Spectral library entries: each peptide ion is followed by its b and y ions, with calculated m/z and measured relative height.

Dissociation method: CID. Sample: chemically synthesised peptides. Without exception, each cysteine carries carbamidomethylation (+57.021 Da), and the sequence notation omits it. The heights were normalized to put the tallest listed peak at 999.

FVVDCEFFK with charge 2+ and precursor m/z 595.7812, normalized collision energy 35
247.144 [240] b2
294.181 [20] y2
346.213 [50] b3
441.250 [30] y3
461.239 [30] b4
472.713 [90] y7²⁺
570.292 [20] y4
730.323 [80] y5
845.350 [290] y6
897.381 [30] b7
944.418 [999] y7
1043.487 [20] y8
1044.450 [50] b8

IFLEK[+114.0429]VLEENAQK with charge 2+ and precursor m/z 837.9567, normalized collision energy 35
261.160 [120] b2
275.171 [60] y2
346.208 [100] y3
374.244 [80] b3
416.214 [10] y7²⁺
460.251 [310] y4
479.292 [10] b7²⁺
503.286 [90] b4
586.817 [110] y9²⁺
589.294 [549] y5
608.335 [20] b9²⁺
651.338 [100] y10²⁺
665.356 [70] b10²⁺
700.875 [90] b11²⁺
707.880 [999] y11²⁺
718.337 [899] y6
745.424 [330] b5
764.904 [50] b12²⁺
781.415 [829] y12²⁺
831.421 [270] y7
844.493 [130] b6
930.489 [659] y8
957.577 [529] b7
1086.619 [350] b8
1172.627 [330] y9
1215.662 [200] b9
1301.670 [180] y10
1329.705 [90] b10
1400.742 [140] b11
1414.754 [110] y11
1528.801 [170] b12

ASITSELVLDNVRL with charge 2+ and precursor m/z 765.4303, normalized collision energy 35
272.160 [10] b3
288.203 [230] y2
373.208 [50] b4
387.271 [90] y3
414.751 [10] y7²⁺
460.240 [40] b5
471.293 [10] y8²⁺
501.314 [320] y4
535.814 [20] y9²⁺
589.283 [80] b6
616.341 [959] y5
629.854 [140] y11²⁺
686.396 [100] y12²⁺
699.883 [779] b13²⁺
702.367 [210] b7
729.425 [999] y6
801.435 [380] b8
828.494 [500] y7
914.519 [370] b9
941.578 [340] y8
1029.546 [160] b10
1070.620 [100] y9
1143.589 [80] b11
1157.652 [150] y10
1242.658 [210] b12
1258.700 [120] y11

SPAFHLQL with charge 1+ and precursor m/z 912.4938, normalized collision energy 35
373.245 [30] y3
510.303 [230] y4
540.257 [240] b5
653.341 [999] b6
657.372 [390] y5
728.409 [200] y6
781.399 [939] b7
825.462 [40] y7

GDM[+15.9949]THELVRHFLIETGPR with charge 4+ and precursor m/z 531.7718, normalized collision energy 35
175.119 [20] y1
215.624 [50] y4²⁺
272.172 [50] y2
280.145 [20] y5²⁺
320.091 [20] b3
329.193 [180] y3
336.687 [120] y6²⁺
344.124 [10] b6²⁺
357.198 [20] y9³⁺
393.229 [10] y7²⁺
400.666 [10] b7²⁺
430.241 [450] y4
442.254 [20] y11³⁺
447.212 [110] b11³⁺
466.764 [20] y8²⁺
479.949 [40] y12³⁺
484.907 [490] b12³⁺
522.601 [599] b13³⁺
558.198 [10] b5
559.283 [539] y5
565.615 [430] b14³⁺
568.650 [40] y14³⁺
596.780 [180] b10²⁺
599.298 [140] b15³⁺
602.332 [110] y15³⁺
618.305 [40] b16³⁺
651.344 [170] y16³⁺
662.878 [20] y11²⁺
670.314 [420] b11²⁺
672.367 [310] y6
687.240 [30] b6
719.420 [20] y12²⁺
726.856 [999] b12²⁺
783.941 [250] y13²⁺
785.452 [20] y7
847.920 [100] b14²⁺

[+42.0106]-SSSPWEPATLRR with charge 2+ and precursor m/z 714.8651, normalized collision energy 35
304.114 [30] b3
331.220 [20] y2
357.224 [999] y6²⁺
401.167 [60] b4
421.746 [50] y7²⁺
444.304 [20] y3
514.785 [40] y8²⁺
545.352 [100] y4
563.312 [699] y9²⁺
587.246 [110] b5
606.828 [280] y10²⁺
616.389 [40] y5
627.809 [10] b11²⁺
650.344 [190] y11²⁺
813.341 [10] b7
842.484 [70] y7
1028.564 [30] y8
1125.616 [60] y9
1254.611 [320] b11

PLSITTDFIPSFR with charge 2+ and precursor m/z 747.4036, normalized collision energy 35
298.176 [60] b3
383.716 [50] y6²⁺
409.219 [20] y3
411.260 [50] b4
506.272 [999] y4
512.308 [50] b5
613.356 [40] b6
619.356 [190] y5
698.877 [20] y12²⁺
728.383 [110] b7
766.425 [250] y6
875.451 [90] b8
881.452 [220] y7
982.499 [340] y8
988.535 [250] b9
1083.547 [569] y9
1085.588 [30] b10
1196.631 [80] y10
1283.663 [260] y11
1319.688 [10] b12

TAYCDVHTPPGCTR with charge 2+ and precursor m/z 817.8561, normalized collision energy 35
276.167 [20] y2
493.219 [20] y4
590.271 [50] y5
611.213 [50] b5
650.282 [20] y11²⁺
687.324 [999] y6
710.281 [40] b6
731.814 [60] y12²⁺
767.332 [20] y13²⁺
788.372 [250] y7
847.340 [140] b7
925.431 [200] y8
948.388 [639] b8
1024.499 [100] y9
1139.526 [30] y10
1299.557 [10] y11
1460.593 [10] b13

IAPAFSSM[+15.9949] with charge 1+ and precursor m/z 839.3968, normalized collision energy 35
487.186 [70] y4
500.287 [60] b5
587.319 [60] b6
655.276 [999] y6
674.351 [110] b7
726.313 [10] y7

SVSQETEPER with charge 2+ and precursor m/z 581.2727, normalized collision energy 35
175.119 [20] y1
187.108 [70] b2
274.140 [30] b3
401.214 [679] y3
402.198 [130] b4
444.707 [60] y7²⁺
488.223 [999] y8²⁺
530.257 [230] y4
531.241 [220] b5
537.757 [20] y9²⁺
631.305 [410] y5
632.289 [200] b6
760.347 [310] y6
761.331 [330] b7
888.406 [80] y7
975.438 [420] y8
987.427 [20] b9

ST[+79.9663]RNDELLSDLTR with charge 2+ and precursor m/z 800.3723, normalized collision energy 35
276.167 [40] y2
389.251 [619] y3
409.243 [10] y7²⁺
425.154 [20] b3
448.679 [30] b7²⁺
473.764 [90] y8²⁺
504.278 [170] y4
505.221 [20] b8²⁺
539.197 [90] b4
548.737 [20] b9²⁺
588.299 [50] y10²⁺
591.310 [170] y5
606.251 [40] b10²⁺
654.224 [370] b5
662.793 [20] b11²⁺
666.349 [999] y11²⁺
704.394 [200] y6
713.317 [120] b12²⁺
756.856 [300] y12²⁺
783.267 [270] b6
817.478 [260] y7
896.351 [90] b7
946.520 [589] y8
1009.435 [100] b8
1061.547 [40] y9
1096.467 [20] b9
1175.590 [150] y10
1211.494 [320] b10
1324.578 [30] b11
1425.626 [20] b12

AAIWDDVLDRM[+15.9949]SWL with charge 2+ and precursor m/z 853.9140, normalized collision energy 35
318.181 [56] y2
405.213 [22] y3
442.245 [45] b4
552.249 [34] y4
557.272 [45] b5
578.293 [22] b10²⁺
633.295 [11] y10²⁺
651.811 [123] b11²⁺
672.299 [67] b6
695.327 [258] b12²⁺
708.350 [202] y5
726.335 [157] y11²⁺
771.367 [168] b7
782.877 [79] y12²⁺
788.367 [999] b13²⁺
818.395 [34] y13²⁺
823.377 [337] y6
884.451 [112] b8
936.461 [225] y7
999.478 [101] b9
1035.529 [67] y8
1150.556 [123] y9
1155.579 [135] b10
1265.583 [135] y10
1302.615 [180] b11
1389.647 [326] b12
1451.662 [45] y11